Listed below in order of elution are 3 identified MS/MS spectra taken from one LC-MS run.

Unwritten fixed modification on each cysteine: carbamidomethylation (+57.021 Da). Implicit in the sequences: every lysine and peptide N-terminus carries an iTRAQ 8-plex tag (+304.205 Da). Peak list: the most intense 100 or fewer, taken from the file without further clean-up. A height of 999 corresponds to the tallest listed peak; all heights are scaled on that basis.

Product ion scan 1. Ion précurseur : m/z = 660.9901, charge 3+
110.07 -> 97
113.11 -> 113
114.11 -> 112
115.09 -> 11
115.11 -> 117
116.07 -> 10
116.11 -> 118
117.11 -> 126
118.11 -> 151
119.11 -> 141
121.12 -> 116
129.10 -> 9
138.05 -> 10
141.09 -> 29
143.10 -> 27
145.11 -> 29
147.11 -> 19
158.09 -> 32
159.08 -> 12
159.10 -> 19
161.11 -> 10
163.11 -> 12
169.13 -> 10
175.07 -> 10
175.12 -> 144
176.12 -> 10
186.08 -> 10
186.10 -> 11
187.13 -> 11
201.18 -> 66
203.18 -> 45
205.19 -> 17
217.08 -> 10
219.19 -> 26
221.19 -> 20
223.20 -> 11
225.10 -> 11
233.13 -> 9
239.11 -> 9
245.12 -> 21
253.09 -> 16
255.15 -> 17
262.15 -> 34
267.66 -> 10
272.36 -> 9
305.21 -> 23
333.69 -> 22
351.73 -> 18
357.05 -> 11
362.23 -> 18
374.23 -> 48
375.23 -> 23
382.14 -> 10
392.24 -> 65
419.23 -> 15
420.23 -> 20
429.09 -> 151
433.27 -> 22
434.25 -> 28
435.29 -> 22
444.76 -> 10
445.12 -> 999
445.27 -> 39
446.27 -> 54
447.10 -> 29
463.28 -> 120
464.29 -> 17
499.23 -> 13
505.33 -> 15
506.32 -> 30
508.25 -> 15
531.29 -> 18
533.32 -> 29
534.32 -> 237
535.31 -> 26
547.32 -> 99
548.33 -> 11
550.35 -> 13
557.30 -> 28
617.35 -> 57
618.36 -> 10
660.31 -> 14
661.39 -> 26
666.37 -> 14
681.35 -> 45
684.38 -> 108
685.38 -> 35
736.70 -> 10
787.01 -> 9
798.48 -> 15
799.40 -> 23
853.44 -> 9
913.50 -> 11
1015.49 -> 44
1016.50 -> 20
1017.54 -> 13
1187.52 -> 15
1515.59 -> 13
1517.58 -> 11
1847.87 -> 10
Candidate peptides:
1) SAAM[Oxidation]LGN[Deamidated]SEDHTALSR: highly likely
Peak annotations: 110.07 H immonium | 113.11 tag reporter | 114.11 tag reporter | 115.11 tag reporter | 116.11 tag reporter | 117.11 tag reporter | 118.11 tag reporter | 119.11 tag reporter | 121.12 tag reporter | 158.09 y(1)-17 | 175.12 y(1) | 176.12 y(1) iso1 | 245.12 y(2)-17 | 262.15 y(2) | 305.21 cleaved tag | 333.69 y(6)-18(2+) | 382.14 int EDH | 392.24 b(1) | 435.29 a(2) | 445.27 b(2)-18 | 446.27 y(4) | 463.28 b(2) | 464.29 b(2) iso1 | 499.23 y(9)-18(2+) | 506.32 a(3) | 508.25 y(9)(2+) | 534.32 b(3) | 535.31 b(3) iso1 | 547.32 y(5) | 548.33 y(5) iso1 | 617.35 b(4)-64 | 618.36 b(4)-64 iso1 | 666.37 y(6)-18 | 681.35 b(4) | 684.38 y(6) | 685.38 y(6) iso1 | 799.40 y(7) | 1015.49 y(9) | 1016.50 y(9) iso1 | 1187.52 y(11)

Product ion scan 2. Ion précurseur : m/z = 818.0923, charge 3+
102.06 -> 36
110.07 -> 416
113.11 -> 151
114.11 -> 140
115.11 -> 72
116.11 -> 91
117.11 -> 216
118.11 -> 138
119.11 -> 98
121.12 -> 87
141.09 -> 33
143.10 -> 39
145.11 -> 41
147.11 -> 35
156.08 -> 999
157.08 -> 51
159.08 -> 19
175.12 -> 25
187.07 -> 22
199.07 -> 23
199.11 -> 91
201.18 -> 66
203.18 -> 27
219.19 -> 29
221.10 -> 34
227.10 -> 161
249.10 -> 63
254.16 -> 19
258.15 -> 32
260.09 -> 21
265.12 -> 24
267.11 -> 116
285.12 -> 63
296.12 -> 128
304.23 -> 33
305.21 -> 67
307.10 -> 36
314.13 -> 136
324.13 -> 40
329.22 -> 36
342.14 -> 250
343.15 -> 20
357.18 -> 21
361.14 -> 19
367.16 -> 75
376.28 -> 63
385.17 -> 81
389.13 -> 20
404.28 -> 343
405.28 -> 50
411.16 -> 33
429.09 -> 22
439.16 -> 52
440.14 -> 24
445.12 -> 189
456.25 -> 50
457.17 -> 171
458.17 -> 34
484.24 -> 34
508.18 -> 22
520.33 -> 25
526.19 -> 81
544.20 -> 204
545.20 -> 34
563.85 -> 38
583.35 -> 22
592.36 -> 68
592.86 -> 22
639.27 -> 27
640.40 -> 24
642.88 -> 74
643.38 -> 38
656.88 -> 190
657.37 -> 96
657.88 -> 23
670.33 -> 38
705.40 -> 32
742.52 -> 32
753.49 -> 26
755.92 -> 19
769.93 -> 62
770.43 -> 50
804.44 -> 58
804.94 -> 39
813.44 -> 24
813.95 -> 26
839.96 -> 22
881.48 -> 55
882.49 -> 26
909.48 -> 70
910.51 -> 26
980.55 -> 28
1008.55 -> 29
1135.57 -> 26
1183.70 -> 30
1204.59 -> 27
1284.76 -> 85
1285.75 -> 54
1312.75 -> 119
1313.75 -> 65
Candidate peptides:
1) VPRLPATSGEPESAVISN[Deamidated]GEH: highly likely
Peak annotations: 102.06 E immonium | 110.07 H immonium | 113.11 tag reporter | 114.11 tag reporter | 115.11 tag reporter | 116.11 tag reporter | 117.11 tag reporter | 118.11 tag reporter | 119.11 tag reporter | 121.12 tag reporter | 156.08 y(1) | 157.08 y(1) iso1 | 159.08 int SA | 187.07 int GE | 199.11 int EP-28 | 227.10 int EP | 254.16 int PR | 258.15 int SAV | 260.09 int SN[Deamidated]G | 267.11 y(2)-18 | 285.12 y(2) | 296.12 int PES-18 | 305.21 cleaved tag | 314.13 int PES | 324.13 y(3)-18 | 329.22 b(3)(2+) | 342.14 y(3) | 343.15 y(3) iso1 | 357.18 int PATS | 376.28 a(1) | 385.17 int PESA | 389.13 int SN[Deamidated]GE | 404.28 b(1) | 405.28 b(1) iso1 | 439.16 y(4)-18 | 440.14 y(4)-17 | 457.17 y(4) | 458.17 y(4) iso1 | 484.24 int PESAV | 520.33 b(7)(2+) | 526.19 y(5)-18 | 544.20 y(5) | 545.20 y(5) iso1 | 563.85 b(8)(2+) | 583.35 b(9)-18(2+) | 592.36 b(9)(2+) | 592.86 b(9)(2+) iso1 | 639.27 y(6)-18 | 640.40 b(3)-17 | 656.88 b(10)(2+) | 705.40 b(11)(2+) | 753.49 b(4)-17 | 769.93 b(12)(2+) | 770.43 b(12)(2+) iso1 | 804.44 b(13)-18(2+) | 804.94 b(13)-18(2+) iso1 | 813.44 b(13)(2+) | 813.95 b(13)(2+) iso1 | 839.96 b(14)-18(2+) | 1183.70 b(9) | 1284.76 a(10) | 1285.75 a(10) iso1 | 1312.75 b(10) | 1313.75 b(10) iso1

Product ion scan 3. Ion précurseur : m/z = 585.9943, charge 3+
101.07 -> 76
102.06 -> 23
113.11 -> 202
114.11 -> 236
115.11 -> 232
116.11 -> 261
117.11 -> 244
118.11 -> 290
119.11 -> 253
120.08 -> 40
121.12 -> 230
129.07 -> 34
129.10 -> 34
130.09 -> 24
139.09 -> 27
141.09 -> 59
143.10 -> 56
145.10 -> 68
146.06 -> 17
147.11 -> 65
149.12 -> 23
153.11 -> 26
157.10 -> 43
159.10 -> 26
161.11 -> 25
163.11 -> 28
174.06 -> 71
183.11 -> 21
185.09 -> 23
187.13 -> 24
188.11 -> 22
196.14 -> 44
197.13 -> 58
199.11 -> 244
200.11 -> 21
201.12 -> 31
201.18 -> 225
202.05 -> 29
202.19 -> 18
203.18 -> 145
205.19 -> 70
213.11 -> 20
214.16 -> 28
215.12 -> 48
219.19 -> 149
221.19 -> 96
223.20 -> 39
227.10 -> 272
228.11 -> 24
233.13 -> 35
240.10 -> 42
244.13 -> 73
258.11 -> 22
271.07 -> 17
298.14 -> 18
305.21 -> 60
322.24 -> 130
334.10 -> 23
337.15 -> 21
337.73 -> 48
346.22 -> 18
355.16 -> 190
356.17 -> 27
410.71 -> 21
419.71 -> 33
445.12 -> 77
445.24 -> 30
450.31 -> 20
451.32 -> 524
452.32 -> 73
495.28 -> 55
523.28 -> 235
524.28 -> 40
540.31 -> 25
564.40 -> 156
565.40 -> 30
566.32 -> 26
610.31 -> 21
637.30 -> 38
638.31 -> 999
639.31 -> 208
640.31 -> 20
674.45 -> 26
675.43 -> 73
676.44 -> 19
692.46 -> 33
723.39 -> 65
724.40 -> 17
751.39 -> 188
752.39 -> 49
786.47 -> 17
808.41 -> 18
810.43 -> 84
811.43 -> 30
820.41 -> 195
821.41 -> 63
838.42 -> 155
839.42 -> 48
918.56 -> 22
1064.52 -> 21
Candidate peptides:
1) W[Dioxidation]DLSPEQIK: highly likely
Peak annotations: 101.07 Q immonium | 102.06 E immonium | 113.11 tag reporter | 114.11 tag reporter | 115.11 tag reporter | 116.11 tag reporter | 117.11 tag reporter | 118.11 tag reporter | 119.11 tag reporter | 121.12 tag reporter | 157.10 int SP-28 | 183.11 int LS-18 | 185.09 int SP | 199.11 int PE-28 | 200.11 int PE-28 iso1 | 201.12 int LS | 227.10 int PE | 228.11 int PE iso1 | 240.10 int EQ-18 | 258.11 int EQ | 305.21 cleaved tag | 337.15 int PEQ-18 | 355.16 int PEQ | 356.17 int PEQ iso1 | 451.32 y(1) | 452.32 y(1) iso1 | 495.28 a(1) | 523.28 b(1) | 524.28 b(1) iso1 | 564.40 y(2) | 565.40 y(2) iso1 | 610.31 a(2) | 638.31 b(2) | 639.31 b(2) iso1 | 640.31 b(2) iso2 | 674.45 y(3)-18 | 675.43 y(3)-17 | 676.44 y(3)-17 iso1 | 692.46 y(3) | 723.39 a(3) | 724.40 a(3) iso1 | 751.39 b(3) | 752.39 b(3) iso1 | 810.43 a(4) | 811.43 a(4) iso1 | 820.41 b(4)-18 | 821.41 b(4)-18 iso1 | 838.42 b(4) | 839.42 b(4) iso1 | 918.56 y(5) | 1064.52 b(6)

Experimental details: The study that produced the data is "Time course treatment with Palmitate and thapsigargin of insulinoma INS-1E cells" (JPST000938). The analysed material came from Rattus rattus. Sample conditions: material: INS-1E insulinoma cells; strain: INS-1E. The digest was prepared with trypsin. Run on LTQ Orbitrap Velos, fragmented with HCD.